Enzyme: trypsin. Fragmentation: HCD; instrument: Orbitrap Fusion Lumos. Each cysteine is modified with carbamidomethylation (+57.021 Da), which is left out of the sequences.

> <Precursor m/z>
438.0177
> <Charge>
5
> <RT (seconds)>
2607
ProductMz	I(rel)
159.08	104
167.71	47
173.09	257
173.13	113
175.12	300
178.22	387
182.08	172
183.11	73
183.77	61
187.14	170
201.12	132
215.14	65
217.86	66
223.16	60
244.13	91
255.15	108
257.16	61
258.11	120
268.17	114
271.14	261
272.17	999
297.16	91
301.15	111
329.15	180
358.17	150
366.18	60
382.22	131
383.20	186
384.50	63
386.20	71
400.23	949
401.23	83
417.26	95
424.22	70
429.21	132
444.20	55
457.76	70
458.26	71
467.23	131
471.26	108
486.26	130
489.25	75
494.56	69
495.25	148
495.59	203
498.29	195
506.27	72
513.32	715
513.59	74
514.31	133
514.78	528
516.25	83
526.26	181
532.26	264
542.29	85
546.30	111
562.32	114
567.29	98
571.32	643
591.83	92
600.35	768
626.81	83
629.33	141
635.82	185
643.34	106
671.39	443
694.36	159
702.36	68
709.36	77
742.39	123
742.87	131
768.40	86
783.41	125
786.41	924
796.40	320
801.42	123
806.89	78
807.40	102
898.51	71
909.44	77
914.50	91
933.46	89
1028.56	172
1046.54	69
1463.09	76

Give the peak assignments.
175.12 = y1, 417.26 = y2, 546.30 = y3, 709.36 = y4, 796.40 = y5, 933.46 = y6, 467.23 = y6(2+), 1046.54 = y7, 567.29 = y8(2+), 635.82 = y9(2+), 424.22 = y9(3+), 742.39 = y12(2+), 495.25 = y12(3+), 806.89 = y13(2+), 400.23 = y2-17, 626.81 = y9-18(2+), 258.11 = b3-18, 329.15 = b4-18, 495.59 = y12(3+) M+1

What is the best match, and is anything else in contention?
1. TSSAQVEGGVHSLHSYEK[GG]R [99%]

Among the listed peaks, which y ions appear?
y1, y2, y3, y4, y5, y6, y7, y8, y9, y12 and y13.

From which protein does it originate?
Inosine-5'-monophosphate dehydrogenase 2 (IMPDH2, P12268), residues 494 to 512.

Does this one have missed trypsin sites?
Count: 0.

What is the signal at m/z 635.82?
Ion: y9(2+). m/z: 635.82. Corresponds to the last 9 residues (HSLHSYEKR), charge 2+.